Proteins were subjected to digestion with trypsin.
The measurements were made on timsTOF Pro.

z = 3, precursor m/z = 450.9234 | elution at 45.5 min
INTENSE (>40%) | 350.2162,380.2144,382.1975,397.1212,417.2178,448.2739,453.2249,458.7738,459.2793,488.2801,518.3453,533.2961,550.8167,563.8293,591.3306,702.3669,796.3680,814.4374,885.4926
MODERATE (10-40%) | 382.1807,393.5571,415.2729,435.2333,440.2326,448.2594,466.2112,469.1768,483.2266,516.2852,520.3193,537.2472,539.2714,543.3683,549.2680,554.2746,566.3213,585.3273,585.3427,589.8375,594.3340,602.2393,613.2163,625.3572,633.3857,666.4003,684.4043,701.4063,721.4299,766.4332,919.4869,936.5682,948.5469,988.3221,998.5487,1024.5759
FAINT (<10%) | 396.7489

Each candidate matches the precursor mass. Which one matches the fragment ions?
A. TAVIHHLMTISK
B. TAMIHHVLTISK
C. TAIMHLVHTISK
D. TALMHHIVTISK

C, i.e. TAIMHLVHTISK. For the b and y ions, the match counts are 3 for A, 5 for B, 9 for C and 6 for D.

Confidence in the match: 0.99
Peak annotations:
mz,ion
350.2162,HLV internal
417.2178,b4
448.2739,y4
453.2249,AIMH internal
458.7738,y8-18^2
459.2793,y8-18^2 M+1
533.2961,y9^2
554.2746,b5
585.3427,y5
589.8375,y10^2
625.3572,y11^2
666.4003,y6-18
684.4043,y6
766.4332,b7